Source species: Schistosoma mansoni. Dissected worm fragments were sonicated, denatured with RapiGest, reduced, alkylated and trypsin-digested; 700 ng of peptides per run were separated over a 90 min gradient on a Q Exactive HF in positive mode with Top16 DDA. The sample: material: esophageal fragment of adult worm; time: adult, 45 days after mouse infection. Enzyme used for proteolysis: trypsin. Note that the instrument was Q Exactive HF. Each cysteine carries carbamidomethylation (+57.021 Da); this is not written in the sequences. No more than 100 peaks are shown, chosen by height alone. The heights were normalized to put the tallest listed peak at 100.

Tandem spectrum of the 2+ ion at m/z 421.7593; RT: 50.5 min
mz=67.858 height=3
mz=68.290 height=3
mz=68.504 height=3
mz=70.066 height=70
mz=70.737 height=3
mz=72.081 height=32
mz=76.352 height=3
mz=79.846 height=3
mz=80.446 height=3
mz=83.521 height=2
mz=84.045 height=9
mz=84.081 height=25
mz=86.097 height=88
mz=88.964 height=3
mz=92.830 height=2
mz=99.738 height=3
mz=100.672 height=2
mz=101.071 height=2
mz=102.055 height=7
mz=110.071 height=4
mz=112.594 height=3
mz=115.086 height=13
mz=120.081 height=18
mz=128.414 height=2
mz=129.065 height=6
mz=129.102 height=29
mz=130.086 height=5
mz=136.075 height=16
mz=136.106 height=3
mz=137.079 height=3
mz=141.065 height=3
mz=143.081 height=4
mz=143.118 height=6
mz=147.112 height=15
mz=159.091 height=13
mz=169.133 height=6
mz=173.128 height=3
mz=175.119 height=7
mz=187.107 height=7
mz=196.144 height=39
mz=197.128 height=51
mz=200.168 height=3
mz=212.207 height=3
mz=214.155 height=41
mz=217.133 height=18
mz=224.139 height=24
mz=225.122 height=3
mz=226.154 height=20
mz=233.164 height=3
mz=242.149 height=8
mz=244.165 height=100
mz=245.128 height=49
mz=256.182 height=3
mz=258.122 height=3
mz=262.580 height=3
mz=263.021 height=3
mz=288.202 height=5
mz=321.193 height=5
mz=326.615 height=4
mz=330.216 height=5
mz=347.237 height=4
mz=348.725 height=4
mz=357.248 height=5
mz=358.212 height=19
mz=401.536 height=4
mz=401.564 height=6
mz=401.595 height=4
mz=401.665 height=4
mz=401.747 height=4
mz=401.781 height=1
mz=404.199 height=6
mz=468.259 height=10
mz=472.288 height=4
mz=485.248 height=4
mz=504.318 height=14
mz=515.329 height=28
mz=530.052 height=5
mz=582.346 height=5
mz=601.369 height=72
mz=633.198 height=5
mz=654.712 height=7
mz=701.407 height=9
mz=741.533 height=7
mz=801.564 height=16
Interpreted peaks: 70.07 immonium P; 84.05 immonium Q-NH3; 84.08 immonium K-NH3; 86.10 immonium L/I; 101.07 a1; 120.08 immonium F; 129.10 y1-H2O; 130.09 y1-NH3; 147.11 y1; 214.16 a2; 217.13 int. PF-CO; 224.14 b2-H2O; 225.12 b2-NH3; 226.15 y2-H2O; 242.15 b2; 244.17 y2; 245.13 int. PF; 321.19 b3-H2O; 357.25 y3; 358.21 int. LPF; 468.26 b4-H2O; 504.32 y4; 601.37 y5
Candidate sequences:
* QLPFIPK, 0.99
Modifications: none | Chemical formula: C42H67N9O9 | Calculated monoisotopic mass: 841.5062 Da | Precursor error: -2.5 ppm | Bonds covered: 5 of 6 | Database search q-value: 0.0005 | Neutral mass: 841.504 Da | Order not shown by the fragments: Q1-L2